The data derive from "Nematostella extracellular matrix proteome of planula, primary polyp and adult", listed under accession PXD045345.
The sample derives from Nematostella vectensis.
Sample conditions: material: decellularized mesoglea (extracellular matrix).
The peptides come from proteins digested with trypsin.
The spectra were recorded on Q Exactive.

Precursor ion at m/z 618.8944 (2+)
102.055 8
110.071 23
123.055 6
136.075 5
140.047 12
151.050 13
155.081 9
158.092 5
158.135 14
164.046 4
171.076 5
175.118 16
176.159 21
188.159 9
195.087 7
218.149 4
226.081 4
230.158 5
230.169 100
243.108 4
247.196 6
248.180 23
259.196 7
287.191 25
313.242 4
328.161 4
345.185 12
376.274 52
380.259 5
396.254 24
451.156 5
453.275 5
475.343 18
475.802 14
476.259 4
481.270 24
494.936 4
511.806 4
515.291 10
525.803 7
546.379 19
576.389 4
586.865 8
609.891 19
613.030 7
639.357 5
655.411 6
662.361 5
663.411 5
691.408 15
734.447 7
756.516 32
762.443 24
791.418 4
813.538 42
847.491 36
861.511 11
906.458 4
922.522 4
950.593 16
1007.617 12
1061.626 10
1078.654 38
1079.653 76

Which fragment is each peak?
376.274 (y1 +K(tmt)), 475.343 (y2 +V), 546.379 (y3 +A), 756.516 (y5 +PL), 813.538 (y6 +G), 950.593 (y7 +H), 475.802 (y7(2+)), 287.191 (b1 +(tmt)-G), 481.270 (b3 +HG), 691.408 (b5 +PL), 762.443 (b6 +A), 861.511 (b7 +V), 259.196 (a1), 396.254 (a2), 453.275 (a3), 663.411 (a5), 734.447 (a6), 609.891 (parent-H2O(2+)), 110.071 (imm(H)), 230.169 (whole tag)

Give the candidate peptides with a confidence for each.
1. (tmt)-GHGPLAVK(tmt) | very strong

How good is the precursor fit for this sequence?
theoretical_mz=618.8951; error=-1.1 ppm.